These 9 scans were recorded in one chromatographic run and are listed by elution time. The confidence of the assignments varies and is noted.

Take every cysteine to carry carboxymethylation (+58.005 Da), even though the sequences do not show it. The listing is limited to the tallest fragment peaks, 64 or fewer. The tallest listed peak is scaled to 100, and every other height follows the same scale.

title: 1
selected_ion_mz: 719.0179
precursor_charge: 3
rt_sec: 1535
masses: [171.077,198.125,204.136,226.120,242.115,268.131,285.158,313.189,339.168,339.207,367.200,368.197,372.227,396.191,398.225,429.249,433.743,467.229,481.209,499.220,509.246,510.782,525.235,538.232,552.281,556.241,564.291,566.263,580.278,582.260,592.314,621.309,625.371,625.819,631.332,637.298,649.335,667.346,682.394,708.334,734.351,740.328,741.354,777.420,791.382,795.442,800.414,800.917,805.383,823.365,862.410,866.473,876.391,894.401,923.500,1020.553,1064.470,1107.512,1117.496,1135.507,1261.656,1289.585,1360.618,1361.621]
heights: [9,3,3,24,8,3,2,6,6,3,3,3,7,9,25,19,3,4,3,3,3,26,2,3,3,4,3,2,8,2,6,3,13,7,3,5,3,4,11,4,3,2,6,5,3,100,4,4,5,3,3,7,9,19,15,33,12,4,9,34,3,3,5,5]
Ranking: not identified

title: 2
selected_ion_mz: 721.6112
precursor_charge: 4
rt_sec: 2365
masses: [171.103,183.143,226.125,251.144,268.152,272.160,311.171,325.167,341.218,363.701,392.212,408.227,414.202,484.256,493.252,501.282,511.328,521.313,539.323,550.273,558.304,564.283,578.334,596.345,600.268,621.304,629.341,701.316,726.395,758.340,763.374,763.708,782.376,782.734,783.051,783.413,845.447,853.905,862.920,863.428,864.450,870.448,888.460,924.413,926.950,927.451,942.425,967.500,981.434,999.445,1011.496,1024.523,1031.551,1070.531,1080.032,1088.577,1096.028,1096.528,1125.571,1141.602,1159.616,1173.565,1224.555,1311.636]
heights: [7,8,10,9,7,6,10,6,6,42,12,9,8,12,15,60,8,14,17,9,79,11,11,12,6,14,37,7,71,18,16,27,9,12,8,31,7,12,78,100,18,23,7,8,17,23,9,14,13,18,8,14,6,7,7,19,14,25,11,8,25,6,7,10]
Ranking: unidentified

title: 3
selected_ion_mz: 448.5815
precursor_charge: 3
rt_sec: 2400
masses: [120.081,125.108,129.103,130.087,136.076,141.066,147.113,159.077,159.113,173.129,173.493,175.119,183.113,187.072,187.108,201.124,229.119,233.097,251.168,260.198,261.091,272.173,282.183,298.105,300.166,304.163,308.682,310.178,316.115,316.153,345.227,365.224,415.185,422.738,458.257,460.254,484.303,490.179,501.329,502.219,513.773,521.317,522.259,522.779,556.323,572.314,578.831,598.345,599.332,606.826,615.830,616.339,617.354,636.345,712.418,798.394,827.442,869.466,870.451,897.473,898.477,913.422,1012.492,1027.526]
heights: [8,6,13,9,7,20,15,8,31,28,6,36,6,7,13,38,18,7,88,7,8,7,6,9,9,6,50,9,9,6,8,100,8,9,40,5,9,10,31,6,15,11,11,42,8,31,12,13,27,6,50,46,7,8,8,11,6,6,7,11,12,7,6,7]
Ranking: unidentified

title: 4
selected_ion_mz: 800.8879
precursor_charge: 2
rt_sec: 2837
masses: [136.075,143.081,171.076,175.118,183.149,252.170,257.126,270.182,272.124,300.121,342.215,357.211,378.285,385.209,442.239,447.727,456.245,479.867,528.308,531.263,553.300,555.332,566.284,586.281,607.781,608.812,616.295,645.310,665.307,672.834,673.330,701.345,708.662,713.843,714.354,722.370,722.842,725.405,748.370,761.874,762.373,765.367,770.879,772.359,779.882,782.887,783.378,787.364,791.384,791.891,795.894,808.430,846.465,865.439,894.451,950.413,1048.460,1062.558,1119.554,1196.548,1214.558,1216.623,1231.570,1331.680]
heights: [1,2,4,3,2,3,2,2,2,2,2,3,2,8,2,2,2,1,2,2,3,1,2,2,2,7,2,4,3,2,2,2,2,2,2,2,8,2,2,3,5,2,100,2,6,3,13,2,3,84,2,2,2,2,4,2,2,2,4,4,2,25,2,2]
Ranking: not identified

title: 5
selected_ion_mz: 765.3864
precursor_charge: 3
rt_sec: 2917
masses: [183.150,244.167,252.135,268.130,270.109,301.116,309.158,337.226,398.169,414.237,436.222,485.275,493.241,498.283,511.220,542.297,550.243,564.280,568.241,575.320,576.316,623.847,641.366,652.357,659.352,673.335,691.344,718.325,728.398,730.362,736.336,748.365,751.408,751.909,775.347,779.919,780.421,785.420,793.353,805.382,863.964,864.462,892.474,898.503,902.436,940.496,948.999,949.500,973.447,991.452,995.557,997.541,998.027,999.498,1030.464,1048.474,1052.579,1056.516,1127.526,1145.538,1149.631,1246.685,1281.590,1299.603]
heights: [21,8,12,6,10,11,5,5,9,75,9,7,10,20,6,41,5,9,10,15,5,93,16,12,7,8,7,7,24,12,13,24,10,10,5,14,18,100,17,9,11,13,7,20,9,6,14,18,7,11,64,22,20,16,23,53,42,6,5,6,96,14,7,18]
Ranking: no reliable match

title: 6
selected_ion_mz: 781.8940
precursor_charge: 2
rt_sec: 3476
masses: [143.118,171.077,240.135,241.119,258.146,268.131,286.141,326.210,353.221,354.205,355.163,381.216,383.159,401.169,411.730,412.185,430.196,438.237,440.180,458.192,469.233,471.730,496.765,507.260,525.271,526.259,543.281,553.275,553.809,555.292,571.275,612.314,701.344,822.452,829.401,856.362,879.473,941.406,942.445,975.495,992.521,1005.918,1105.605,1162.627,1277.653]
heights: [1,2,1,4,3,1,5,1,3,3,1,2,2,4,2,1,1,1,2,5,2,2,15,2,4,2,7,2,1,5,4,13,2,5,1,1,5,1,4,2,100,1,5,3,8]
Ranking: no confident match

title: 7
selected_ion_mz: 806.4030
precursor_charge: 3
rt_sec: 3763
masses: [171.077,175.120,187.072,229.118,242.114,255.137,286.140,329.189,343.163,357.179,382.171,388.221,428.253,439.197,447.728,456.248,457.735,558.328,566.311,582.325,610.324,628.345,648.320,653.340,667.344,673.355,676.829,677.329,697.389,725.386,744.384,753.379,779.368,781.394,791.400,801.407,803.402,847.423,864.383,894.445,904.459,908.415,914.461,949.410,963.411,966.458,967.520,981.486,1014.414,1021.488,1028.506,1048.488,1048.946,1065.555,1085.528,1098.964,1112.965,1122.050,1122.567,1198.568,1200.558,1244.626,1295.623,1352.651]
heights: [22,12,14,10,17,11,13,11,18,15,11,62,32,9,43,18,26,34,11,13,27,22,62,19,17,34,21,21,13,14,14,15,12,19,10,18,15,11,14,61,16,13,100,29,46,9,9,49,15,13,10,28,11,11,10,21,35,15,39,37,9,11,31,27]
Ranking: unidentified

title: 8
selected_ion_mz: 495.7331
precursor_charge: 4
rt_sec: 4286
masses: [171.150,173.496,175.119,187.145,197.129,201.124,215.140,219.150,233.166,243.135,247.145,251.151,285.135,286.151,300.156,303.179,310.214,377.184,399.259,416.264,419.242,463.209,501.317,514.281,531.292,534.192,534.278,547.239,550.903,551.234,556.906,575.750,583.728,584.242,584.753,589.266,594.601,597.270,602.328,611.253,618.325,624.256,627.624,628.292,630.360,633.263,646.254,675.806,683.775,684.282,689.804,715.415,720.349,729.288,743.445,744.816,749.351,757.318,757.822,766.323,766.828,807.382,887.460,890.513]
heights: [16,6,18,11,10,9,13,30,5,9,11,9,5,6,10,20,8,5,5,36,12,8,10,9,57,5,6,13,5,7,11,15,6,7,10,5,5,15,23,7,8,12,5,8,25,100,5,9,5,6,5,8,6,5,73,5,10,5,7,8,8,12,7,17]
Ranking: not identified

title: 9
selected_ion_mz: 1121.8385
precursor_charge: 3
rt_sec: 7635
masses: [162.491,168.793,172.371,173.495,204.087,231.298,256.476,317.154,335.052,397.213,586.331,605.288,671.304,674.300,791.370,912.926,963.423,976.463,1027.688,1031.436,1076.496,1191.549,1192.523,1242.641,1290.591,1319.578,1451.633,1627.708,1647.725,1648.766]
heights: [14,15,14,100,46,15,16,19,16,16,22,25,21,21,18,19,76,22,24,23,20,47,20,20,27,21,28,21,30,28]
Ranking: unknown
A peptide near this m/z would explain some peaks: TNADLVSLSQECPGIEPVCVDLGDWEATER/3 at m/z 1121.51, with y(5) (605.288), y(6) (791.370), y(8) (963.423), y(9) (1076.496), y(11) (1290.591), b(12) (1319.578), y(14) (1647.725)

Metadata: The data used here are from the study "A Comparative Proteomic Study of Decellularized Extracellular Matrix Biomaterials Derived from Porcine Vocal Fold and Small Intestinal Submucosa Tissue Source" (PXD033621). The sample analysed here came from Sus scrofa. Sample details: material: vocal fold; treatment: decellularized. Cleavage enzyme: trypsin. The data come from Orbitrap Fusion.